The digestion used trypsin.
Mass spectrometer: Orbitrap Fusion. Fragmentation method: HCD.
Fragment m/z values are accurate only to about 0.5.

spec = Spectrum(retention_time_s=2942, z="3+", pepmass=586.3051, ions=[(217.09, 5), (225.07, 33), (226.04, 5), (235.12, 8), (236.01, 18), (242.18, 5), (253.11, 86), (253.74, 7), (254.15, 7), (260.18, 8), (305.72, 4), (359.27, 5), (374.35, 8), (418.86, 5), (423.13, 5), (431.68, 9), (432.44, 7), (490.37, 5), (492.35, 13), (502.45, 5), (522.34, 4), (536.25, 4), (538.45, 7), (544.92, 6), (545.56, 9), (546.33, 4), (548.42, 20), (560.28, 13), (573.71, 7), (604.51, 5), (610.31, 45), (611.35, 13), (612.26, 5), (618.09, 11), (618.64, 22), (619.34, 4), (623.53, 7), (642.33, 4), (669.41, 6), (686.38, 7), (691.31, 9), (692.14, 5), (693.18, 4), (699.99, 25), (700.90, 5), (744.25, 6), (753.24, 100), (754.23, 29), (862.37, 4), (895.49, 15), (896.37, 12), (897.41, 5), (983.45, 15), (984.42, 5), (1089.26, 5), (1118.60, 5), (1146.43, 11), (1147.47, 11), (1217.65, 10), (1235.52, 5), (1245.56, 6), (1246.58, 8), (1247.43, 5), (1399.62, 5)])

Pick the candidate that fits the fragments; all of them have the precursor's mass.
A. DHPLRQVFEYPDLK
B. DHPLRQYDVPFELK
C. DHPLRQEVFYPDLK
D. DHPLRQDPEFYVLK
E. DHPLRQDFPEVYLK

Answer: D

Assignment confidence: secure, 99%
Fragment annotation:
mz,ion
753.24,y12^2
253.11,b2
225.07,a2
699.99,b11^2
618.64,b10^2
548.42,y13^3
895.49,y7
1217.65,b10-H2O
691.31,b11-NH3^2 or b11-H2O^2
431.68,b7^2
260.18,y2
374.35,b6^2
235.12,b2-H2O
544.92,b9^2
669.41,y5
359.27,y3
242.18,y2-H2O
1235.52,b10
619.34,b5
862.37,b7
522.34,y4